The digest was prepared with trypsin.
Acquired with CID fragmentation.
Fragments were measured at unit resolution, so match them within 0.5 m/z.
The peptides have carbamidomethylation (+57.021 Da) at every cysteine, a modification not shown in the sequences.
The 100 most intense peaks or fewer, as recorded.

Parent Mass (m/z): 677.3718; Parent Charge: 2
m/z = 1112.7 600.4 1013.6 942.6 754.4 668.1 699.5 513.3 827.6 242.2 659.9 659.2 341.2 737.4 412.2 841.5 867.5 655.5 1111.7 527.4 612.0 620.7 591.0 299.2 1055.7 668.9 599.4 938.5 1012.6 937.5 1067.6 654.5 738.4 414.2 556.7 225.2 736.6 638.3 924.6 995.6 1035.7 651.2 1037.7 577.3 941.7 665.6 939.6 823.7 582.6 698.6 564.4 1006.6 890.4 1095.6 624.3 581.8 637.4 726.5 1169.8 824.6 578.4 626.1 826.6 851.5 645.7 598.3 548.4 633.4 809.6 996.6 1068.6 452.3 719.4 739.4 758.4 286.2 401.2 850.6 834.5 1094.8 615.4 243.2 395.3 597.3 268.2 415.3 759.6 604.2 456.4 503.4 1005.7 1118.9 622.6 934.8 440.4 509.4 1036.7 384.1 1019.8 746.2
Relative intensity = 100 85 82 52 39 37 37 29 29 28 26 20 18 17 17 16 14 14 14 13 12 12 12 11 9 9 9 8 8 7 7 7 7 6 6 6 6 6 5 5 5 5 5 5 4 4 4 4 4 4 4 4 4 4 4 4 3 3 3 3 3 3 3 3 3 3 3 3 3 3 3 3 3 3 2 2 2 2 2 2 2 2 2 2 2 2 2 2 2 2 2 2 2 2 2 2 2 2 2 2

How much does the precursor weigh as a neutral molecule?
Mass (neutral) 1352.729 Da, computed as (m/z − 1.00728) × 2.

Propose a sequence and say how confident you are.
LQVADQVSTLNR[Label:13C(6)15N(4)]
Conf.: 99%

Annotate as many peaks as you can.
225.2 b2-NH3; 242.2 b2; 299.2 y2; 341.2 b3; 412.2 y3 or b4; 509.4 b5-H2O; 513.3 y4; 527.4 b5; 600.4 y5; 612.0 y11-H2O++; 637.4 b6-H2O; 638.3 b6-NH3; 655.5 b6; 668.1 p-H2O++; 699.5 y6; 737.4 b7-NH3; 738.4 b7-NH3 isotope; 754.4 b7; 809.6 y7-H2O; 827.6 y7; 841.5 b8; 942.6 y8; 995.6 y9-H2O; 1013.6 y9; 1037.7 b10-H2O; 1055.7 b10; 1095.6 y10-NH3; 1112.7 y10; 1169.8 b11